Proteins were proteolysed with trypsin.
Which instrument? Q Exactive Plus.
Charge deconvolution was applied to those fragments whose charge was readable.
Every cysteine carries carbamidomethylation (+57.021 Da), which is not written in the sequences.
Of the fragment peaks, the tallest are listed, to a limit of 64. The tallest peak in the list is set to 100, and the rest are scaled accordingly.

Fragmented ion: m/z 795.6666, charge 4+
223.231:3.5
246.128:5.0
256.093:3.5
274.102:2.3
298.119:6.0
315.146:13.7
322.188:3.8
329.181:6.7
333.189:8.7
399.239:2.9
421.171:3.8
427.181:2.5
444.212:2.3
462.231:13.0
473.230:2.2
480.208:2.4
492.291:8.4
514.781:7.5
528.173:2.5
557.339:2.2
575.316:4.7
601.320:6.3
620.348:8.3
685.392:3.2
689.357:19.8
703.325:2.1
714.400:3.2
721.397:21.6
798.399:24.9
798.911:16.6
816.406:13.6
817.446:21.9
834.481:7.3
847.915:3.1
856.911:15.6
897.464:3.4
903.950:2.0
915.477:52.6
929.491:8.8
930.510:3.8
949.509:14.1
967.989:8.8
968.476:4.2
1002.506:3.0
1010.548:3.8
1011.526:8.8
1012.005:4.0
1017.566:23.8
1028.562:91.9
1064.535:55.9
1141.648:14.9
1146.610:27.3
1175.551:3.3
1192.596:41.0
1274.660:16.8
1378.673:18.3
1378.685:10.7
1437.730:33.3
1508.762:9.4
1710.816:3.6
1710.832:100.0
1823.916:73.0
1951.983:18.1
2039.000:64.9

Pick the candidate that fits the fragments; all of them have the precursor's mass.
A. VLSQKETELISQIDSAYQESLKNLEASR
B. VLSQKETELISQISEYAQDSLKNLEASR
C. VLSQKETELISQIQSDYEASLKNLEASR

(A)
b and y ions that find a matching peak: 21 for A, 16 for B and 16 for C.

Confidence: very high, 99%
Fragment assignments: 256.093 is int DSA-H2O, 274.102 is int DSA, 329.181 is int LSQ, 333.189 is y3, 421.171 is int YQE, 444.212 is y4-H2O, 462.231 is y4, 514.781 is b9^2, 575.316 is y5, 685.392 is b6, 689.357 is y6, 798.399 is y14^2, 817.446 is y7, 897.464 is b8-H2O, 903.950 is y16-NH3^2, 915.477 is b8, 967.989 is y17-NH3^2, 1002.506 is b27^3, 1010.548 is b9-H2O, 1011.526 is b9-NH3, 1017.566 is y9, 1028.562 is b9, 1141.648 is b10, 1146.610 is y10, 1274.660 is y11, 1437.730 is y12, 1508.762 is y13, 1710.832 is y15, 1823.916 is y16, 1951.983 is y17, 2039.000 is y18